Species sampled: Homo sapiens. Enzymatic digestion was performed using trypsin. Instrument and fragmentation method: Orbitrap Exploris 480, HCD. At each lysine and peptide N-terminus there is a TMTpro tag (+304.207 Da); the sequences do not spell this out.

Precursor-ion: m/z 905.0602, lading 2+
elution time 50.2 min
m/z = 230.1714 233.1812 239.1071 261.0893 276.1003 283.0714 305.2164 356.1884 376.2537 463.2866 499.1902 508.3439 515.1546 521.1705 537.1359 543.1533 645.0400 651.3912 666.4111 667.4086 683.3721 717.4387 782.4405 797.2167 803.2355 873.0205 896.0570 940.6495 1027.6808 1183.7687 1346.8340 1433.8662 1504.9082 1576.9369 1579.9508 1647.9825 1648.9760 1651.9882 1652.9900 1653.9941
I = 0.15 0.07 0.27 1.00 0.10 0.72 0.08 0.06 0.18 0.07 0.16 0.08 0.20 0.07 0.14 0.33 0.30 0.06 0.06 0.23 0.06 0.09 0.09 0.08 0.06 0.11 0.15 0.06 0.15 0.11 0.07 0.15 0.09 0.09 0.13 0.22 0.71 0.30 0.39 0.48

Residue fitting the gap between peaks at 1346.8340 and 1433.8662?
Spacing 87.0322 -> serine (S), residue mass 87.0320.

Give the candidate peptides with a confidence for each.
ASYGVSKGK 99%

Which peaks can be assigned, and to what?
cleaved tag = 305.2164, b1+ = 376.2537, b2+ = 463.2866, y2+ = 508.3439, b7++ = 651.3912, b4+ = 683.3721, y8++ = 717.4387, b5+ = 782.4405, precursor-H2O++ = 896.0570, y3+ = 940.6495, y4+ = 1027.6808, y6+ = 1183.7687, y7+ = 1346.8340, y8+ = 1433.8662